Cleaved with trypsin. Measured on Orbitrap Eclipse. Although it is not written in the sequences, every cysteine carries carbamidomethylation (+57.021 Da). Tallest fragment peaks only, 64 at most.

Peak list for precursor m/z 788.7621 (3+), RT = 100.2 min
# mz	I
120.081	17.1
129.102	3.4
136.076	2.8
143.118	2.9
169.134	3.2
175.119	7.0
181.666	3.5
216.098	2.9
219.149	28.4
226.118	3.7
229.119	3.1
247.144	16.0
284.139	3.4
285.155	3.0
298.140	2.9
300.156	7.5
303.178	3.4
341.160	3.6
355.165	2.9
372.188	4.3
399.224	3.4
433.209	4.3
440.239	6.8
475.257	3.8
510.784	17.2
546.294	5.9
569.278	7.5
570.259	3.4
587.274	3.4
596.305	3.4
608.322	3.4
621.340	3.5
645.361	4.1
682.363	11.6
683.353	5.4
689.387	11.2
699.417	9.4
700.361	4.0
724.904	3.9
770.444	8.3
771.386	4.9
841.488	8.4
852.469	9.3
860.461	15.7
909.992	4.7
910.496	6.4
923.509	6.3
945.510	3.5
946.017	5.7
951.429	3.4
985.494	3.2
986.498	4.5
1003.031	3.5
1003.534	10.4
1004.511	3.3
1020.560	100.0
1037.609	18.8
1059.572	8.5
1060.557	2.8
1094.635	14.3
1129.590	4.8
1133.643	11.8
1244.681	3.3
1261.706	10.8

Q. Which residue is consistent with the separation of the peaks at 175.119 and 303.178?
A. The residue matching the gap of 128.059 is glutamine (Q), residue mass 128.059.

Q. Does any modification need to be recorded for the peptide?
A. Negative.

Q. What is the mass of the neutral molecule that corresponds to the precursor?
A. Mass (neutral) 2363.264 Da, computed as (m/z − 1.00728) × 3.

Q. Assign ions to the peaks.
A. 175.119 = y1, 303.178 = y2, 440.239 = y3, 569.278 = y4, 682.363 = y5, 852.469 = y7, 923.509 = y8, 1020.560 = y9, 510.784 = y9++, 1133.643 = y10, 1261.706 = y11, 909.992 = y17++, 945.510 = y18++, 1003.031 = y19++, 1059.572 = y20++, 247.144 = b2, 475.257 = b4, 546.294 = b5, 645.361 = b6, 860.461 = b8, 1004.511 = b10, 1003.534 = y9-NH3, 1244.681 = y11-NH3, 986.498 = b10-H2O, 219.149 = a2, 216.098 = internal SQ, 226.118 = internal PAG, 229.119 = internal LD, 285.155 = internal GVQ, 300.156 = internal LDA, 372.188 = internal QSGV, 399.224 = internal VLDA, 120.081 = immonium F, 910.496 = y17++ M+1, 946.017 = y18++ M+1

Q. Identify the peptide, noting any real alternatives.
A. FVLDAVSQSGVQIPAGIIEHQR
Match probability: 0.99
Next best: none in contention

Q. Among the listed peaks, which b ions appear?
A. b2, b4, b5, b6, b8 and b10.

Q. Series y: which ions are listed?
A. y1, y2, y3, y4, y5, y7, y8, y9, y10, y11, y17, y18, y19 and y20.

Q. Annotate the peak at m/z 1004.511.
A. m/z 1004.511 = b10; the first 10 residues (FVLDAVSQSG), charge 1+.

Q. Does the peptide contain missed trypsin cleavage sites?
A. There are none.